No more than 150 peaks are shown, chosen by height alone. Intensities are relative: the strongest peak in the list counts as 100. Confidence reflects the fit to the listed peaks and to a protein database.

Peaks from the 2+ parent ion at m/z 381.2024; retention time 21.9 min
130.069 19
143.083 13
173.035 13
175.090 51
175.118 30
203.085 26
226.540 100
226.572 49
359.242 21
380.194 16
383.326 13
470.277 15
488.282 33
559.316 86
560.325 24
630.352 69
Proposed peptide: AMEAIAR
Certainty: 0.80
Not ruled out: something else - 0.20
Peak annotations: 175.090 a2 | 175.118 y1 | 203.085 b2 | 359.242 y3 | 559.316 y5 | 560.325 y5+i

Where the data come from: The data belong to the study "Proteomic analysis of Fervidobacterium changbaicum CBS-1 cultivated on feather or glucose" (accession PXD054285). The biological source of the sample is Fervidobacterium changbaicum. Recorded for this sample: strain: CBS-1; genome: CP026721. Digested with trypsin. Instrument = Orbitrap Exploris 480.